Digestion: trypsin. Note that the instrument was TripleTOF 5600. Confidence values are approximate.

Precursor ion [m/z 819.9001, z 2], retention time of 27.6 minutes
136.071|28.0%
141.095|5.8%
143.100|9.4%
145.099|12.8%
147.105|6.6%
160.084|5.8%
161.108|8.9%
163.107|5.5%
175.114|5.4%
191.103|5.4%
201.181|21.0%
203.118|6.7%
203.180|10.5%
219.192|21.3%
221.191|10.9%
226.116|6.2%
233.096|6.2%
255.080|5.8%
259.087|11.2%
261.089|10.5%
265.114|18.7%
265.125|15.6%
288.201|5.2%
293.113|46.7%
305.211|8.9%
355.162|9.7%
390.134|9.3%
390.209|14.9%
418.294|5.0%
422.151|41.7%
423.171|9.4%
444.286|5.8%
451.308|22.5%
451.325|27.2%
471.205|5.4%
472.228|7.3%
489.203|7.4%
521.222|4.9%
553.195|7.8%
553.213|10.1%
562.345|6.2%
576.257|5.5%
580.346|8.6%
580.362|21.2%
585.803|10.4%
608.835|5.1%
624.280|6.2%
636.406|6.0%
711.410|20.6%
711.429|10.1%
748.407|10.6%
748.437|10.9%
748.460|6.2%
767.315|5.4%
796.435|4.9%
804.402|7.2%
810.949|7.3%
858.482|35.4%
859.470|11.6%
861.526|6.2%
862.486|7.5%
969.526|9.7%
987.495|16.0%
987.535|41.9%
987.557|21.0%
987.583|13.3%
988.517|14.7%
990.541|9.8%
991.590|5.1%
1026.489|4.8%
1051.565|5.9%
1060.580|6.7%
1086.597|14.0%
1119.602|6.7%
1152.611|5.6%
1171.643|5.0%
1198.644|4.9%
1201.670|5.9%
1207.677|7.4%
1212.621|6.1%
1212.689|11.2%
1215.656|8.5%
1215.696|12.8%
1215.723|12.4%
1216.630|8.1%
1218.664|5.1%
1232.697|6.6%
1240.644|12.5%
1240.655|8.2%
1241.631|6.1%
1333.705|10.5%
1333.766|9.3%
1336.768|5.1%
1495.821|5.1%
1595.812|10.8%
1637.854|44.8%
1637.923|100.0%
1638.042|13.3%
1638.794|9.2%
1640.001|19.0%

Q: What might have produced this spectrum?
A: YEEMVEFMEK[+304.2054], probability 0.99

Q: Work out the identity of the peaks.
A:
265.11	a2
293.11	b2
305.21	whole tag
390.13	EEM internal
422.15	b3
451.33	y1
489.20	EEMV internal
553.20	b4
562.35	y2-H2O
580.36	y2
711.41	y3
858.48	y4
987.50	y5
1086.60	y6